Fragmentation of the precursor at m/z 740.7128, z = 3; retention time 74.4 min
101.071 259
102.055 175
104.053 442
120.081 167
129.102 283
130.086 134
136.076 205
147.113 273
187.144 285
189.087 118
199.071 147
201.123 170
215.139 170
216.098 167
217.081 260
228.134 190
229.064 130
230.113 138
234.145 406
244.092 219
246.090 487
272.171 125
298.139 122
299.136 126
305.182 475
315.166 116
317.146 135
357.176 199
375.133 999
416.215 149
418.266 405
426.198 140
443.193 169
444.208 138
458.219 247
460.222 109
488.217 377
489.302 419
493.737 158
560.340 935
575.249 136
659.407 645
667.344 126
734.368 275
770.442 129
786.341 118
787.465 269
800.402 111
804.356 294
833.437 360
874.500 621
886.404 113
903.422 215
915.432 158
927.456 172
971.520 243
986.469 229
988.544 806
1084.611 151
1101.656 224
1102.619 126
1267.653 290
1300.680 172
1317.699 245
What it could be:
#1 MNEISTQVSELNSQVAALASK	0.99
Molecular formula: C92H158N26O35S
Explained intensity: 76%
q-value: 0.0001
Ions assigned:
- 375.133: b3
- 560.340: y6
- 988.544: y10
- 659.407: y7
- 874.500: y9
- 246.090: b2
- 305.182: y3
- 104.053: immonium M
- 489.302: y5
- 234.145: y2
- 418.266: y4
- 488.217: b4
- 804.356: b7
- 129.102: y1-H2O
- 147.113: y1
- 787.465: y8
- 217.081: internal SE
- 101.071: immonium Q
- 1317.699: y13
- 971.520: y10-NH3
- 244.092: internal NE
- 903.422: b8
- 357.176: internal NEI
- 228.134: internal QV
- 102.055: immonium E
- 1300.680: y13-NH3
- 201.123: y4-NH3 2+
- 216.098: internal SQ
- 416.215: internal STQV
- 199.071: internal SE-H2O
- 444.208: internal NEIS
- 230.113: internal TQ
- 575.249: b5
- 317.146: internal STQ
- 130.086: y1-NH3
- 229.064: b2-NH3
- 770.442: y8-NH3
- 299.136: internal STQ-H2O
- 786.341: b7-H2O
- 189.087: internal ST
- 315.166: internal QVS
- 886.404: b8-NH3
- 460.222: a4

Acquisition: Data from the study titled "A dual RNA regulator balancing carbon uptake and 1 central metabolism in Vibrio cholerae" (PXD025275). Sample from Vibrio cholerae O1 biovar El Tor str. N16961. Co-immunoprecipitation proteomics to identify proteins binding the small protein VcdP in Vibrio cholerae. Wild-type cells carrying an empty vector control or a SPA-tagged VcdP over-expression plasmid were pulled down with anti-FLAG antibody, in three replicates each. The sample: material: cell lysate immunoprecipitate; genotype: wild type with empty vector control; treatment: anti-FLAG pull-down; medium: LB; time: mid-log phase. enzyme=trypsin. Acquisition: HCD on Q Exactive Plus.